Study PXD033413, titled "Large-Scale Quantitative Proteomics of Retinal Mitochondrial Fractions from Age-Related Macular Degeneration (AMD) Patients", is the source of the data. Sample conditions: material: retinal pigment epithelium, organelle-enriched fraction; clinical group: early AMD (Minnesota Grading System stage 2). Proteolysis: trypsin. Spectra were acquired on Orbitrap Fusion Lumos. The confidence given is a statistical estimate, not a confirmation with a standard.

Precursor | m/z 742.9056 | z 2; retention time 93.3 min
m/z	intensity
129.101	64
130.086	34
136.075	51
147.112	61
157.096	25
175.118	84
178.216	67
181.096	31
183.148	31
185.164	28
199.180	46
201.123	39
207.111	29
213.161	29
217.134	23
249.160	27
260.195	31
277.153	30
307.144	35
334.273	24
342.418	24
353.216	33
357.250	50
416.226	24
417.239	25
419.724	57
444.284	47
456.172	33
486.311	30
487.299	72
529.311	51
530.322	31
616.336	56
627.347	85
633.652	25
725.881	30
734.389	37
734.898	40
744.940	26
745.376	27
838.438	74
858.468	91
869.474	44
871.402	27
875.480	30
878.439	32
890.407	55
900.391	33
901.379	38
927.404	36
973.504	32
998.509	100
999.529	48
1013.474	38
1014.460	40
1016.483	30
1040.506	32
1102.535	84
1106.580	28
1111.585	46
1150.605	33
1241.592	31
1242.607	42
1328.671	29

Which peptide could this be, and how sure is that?
ILREDLEELQAR
Chance of being right: 0.99

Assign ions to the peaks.
175.118 is y1; 199.180 is a2; 487.299 is y4; 616.336 is y5; 627.347 is b5; 734.389 is prec-17^2; 745.376 is y6; 858.468 is y7; 869.474 is b7; 973.504 is y8; 998.509 is b8; 1102.535 is y9; 1111.585 is b9; 1241.592 is y10-17